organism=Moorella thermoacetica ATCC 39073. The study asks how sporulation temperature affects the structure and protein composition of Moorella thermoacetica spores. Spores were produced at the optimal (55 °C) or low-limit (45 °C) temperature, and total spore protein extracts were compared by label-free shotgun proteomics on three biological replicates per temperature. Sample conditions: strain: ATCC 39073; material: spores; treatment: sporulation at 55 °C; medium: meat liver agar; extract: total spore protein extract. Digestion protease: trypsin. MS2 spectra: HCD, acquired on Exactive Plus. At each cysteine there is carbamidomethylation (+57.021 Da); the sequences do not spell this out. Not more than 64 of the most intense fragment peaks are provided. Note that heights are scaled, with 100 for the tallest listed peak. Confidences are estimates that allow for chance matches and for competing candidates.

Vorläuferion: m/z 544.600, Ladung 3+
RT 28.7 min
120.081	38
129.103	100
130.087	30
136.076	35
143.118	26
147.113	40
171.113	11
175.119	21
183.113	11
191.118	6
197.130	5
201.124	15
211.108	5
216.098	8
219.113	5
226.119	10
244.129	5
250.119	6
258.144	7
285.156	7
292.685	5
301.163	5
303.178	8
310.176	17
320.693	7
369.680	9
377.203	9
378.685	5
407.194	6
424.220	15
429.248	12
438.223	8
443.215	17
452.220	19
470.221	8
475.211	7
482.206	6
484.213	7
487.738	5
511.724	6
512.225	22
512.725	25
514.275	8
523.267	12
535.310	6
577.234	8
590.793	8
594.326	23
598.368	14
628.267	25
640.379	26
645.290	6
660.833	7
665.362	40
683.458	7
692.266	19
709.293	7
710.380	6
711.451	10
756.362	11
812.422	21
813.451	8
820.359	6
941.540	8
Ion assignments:
| m/z | ion |
|---|---|
| 120.081 | immonium F |
| 129.103 | y1-H2O |
| 130.087 | y1-NH3 |
| 136.076 | immonium Y |
| 147.113 | y1 |
| 285.156 | int. GIN |
| 301.163 | b3 |
| 310.176 | y2 |
| 407.194 | y3-NH3 |
| 424.220 | y3 |
| 475.211 | b8-H2O²⁺ |
| 484.213 | b8²⁺ |
| 523.267 | precursor-CH4SO³⁺ |
| 577.234 | b5 |
| 594.326 | y5 |
| 628.267 | b6-CH4SO |
| 665.362 | y6 |
| 692.266 | b6 |
| 756.362 | b7-CH4SO |
| 812.422 | y7 |
| 820.359 | b7 |
Best match: SGREM[+15.9949]DKFAGINYK, probability 99%
Mods: oxidation on M5
Formula: C70H110N20O23S
Matched intensity: 52%
Bonds covered: 9 of 13